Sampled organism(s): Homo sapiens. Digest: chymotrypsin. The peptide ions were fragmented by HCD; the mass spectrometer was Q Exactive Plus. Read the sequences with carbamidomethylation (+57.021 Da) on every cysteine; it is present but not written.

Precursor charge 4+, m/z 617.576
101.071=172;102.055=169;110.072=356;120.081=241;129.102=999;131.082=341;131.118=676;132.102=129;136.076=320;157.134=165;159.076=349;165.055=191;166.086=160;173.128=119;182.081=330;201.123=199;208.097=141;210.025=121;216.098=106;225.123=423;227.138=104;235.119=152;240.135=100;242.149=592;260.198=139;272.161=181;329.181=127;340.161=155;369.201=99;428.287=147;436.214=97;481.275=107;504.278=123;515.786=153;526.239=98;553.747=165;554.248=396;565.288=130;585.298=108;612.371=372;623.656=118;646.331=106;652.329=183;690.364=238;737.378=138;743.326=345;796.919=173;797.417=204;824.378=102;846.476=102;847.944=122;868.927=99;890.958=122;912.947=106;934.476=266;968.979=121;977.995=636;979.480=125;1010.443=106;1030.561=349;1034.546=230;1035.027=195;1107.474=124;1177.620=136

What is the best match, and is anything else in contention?
LQSALSSSTSAEKFPSPHPSPAKL
Confidence: 99%

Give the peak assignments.
132.102: y1
260.198: y2
428.287: y4
612.371: y6
846.476: y8
1030.561: y10
515.786: y10²⁺
1177.620: y11
796.919: y15²⁺
890.958: y17²⁺
934.476: y18²⁺
977.995: y19²⁺
652.329: y19³⁺
1034.546: y20²⁺
242.149: b2
329.181: b3
968.979: y19-H2O²⁺
225.123: b2-NH3
272.161: internal SAL
481.275: internal PSPAK
101.071: immonium Q
102.055: immonium E
110.072: immonium H
120.081: immonium F
797.417: y15²⁺ 13C

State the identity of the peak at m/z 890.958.
The ion at m/z 890.958 is y17²⁺, corresponding to the last 17 residues (STSAEKFPSPHPSPAKL), charge 2+.

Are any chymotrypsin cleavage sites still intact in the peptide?
Yes, 2; the enzyme did not cut after L1 and L5.